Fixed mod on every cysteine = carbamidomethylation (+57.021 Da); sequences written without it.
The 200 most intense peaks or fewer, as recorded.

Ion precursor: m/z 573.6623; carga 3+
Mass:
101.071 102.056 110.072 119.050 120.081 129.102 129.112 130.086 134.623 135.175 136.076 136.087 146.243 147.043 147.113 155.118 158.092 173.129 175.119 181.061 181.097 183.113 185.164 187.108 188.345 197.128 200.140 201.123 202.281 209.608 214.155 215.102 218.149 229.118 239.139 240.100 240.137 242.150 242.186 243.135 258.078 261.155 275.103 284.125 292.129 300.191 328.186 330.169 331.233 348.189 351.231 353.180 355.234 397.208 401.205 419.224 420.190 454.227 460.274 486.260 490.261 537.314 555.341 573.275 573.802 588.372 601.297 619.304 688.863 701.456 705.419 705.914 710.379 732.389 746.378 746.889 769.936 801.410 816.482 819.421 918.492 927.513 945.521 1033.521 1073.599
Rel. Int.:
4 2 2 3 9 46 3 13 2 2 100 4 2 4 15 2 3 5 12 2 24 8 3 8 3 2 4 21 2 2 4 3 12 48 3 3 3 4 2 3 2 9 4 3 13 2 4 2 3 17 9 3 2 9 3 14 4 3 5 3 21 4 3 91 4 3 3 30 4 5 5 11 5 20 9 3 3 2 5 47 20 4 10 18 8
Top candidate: YQQLIKEN[Deamidated]LKEIAK
How sure: very high, 99%
Mods: deamidation on N8
Molecular formula: C78H131N19O24
Calculated mass: 1717.9614 Da
Error: +2.1 ppm
Bond coverage: 11 of 13
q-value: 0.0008
From protein: Methylmalonate-semialdehyde/malonate-semialdehyde dehydrogenase [acylating], mitochondrial (ALDH6A1, Q02252)
Species: Homo sapiens
Marked peaks: 101.071 (immonium Q), 102.056 (immonium E), 129.102 (y1-H2O), 130.086 (y1-NH3), 136.076 (immonium Y), 147.113 (y1), 200.140 (y2-H2O), 201.123 (y2-NH3), 218.149 (y2), 275.103 (b2-NH3), 292.129 (b2), 331.233 (y3), 351.231 (y6^2), 355.234 (int. QLI), 420.190 (b3), 460.274 (y4), 537.314 (y9^2), 588.372 (y5), 701.456 (y6), 705.419 (y12-H2O^2), 705.914 (y12-NH3^2), 769.936 (y13-NH3^2), 816.482 (y7), 927.513 (y8-H2O), 945.521 (y8)

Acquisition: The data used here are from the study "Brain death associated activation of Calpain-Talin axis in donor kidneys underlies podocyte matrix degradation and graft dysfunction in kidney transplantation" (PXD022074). Sample species: Homo sapiens. The protease used was trypsin. Which instrument? Q Exactive HF.